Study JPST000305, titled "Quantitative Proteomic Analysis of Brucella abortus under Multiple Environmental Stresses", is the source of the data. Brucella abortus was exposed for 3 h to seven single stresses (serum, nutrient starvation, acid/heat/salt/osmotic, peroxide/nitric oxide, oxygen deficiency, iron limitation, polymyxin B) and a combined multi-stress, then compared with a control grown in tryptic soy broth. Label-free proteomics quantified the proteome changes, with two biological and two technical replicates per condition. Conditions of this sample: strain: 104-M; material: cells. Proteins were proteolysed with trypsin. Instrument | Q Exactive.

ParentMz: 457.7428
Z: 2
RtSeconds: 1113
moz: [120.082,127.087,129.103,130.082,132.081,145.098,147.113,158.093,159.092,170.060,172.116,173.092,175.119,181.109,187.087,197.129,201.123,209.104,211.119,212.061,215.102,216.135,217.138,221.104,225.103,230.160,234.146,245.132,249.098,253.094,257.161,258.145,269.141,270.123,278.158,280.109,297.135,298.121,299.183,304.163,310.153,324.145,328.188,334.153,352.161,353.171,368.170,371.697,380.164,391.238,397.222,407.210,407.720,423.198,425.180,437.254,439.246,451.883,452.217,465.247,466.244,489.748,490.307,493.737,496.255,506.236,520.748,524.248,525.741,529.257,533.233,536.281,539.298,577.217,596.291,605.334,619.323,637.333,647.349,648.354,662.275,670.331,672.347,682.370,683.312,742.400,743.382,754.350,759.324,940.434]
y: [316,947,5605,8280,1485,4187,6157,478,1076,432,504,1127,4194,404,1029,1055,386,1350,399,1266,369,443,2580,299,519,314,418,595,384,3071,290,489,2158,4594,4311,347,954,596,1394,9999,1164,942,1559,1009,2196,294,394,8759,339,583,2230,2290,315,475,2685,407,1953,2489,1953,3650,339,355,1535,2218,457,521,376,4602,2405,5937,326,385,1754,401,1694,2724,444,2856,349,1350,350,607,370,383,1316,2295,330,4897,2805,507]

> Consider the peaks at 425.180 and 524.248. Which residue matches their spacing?
Spacing 99.068 -> valine (V), residue mass 99.068.

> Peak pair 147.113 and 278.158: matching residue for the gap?
For a gap of 131.045, the match is methionine (M), with residue mass 131.040.

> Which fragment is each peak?
mz,ion
147.113,y1+ +K
278.158,y2+ +M
391.238,y3+ +L
490.307,y4+ +V
605.334,y5+ +D
742.400,y6+ +H
371.697,y6++
173.092,b2+ +TA
310.153,b3+ +H
425.180,b4+ +D
524.248,b5+ +V
637.333,b6+ +L
129.103,y1-H2O+
506.236,b5-H2O+
619.323,b6-H2O+
145.098,a2+
496.255,a5+
328.188,int. DVL
352.161,int. HDV
423.198,int. AHDV
465.247,int. HDVL

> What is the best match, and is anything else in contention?
TAHDVLMK
Match probability: 99%

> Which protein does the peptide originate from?
Transcriptional regulator, LysR family (BruAb1_1491, Q57C15), residues 71 to 78.

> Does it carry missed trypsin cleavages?
There are none.

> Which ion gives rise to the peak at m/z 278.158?
Assignment for m/z 278.158: y2+, i.e. the last 2 residues (MK), charge 1+.